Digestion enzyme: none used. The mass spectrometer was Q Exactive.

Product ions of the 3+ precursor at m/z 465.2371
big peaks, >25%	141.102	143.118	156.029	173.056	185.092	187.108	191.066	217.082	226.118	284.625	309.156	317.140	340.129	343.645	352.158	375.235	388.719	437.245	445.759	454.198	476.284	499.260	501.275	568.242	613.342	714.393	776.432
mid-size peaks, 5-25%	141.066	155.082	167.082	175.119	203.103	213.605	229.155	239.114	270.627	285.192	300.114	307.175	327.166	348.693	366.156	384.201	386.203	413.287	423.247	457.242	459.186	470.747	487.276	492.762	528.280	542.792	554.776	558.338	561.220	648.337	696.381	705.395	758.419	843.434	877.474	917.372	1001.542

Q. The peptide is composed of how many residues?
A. Residues: 13.

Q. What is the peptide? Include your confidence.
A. KGVKYEAPQTTDG (99%)

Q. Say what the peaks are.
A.
y(2)	191.066
b(3)	285.192
b(4)	413.287
b(6)	705.395
b(7)	776.432
b(7)(2+)	388.719
b(8)(2+)	437.245
b(9)	1001.542
b(9)(2+)	501.275
y(2)-H2O	173.056
b(5)-H2O	558.338
b(7)-H2O	758.419
b(9)-NH3(2+)	492.762
b(10)-H2O(2+)	542.792
internal PQT-H2O	309.156
internal PQT	327.166

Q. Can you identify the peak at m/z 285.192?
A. Assignment for m/z 285.192: b(3), i.e. the first 3 residues (KGV), charge 1+.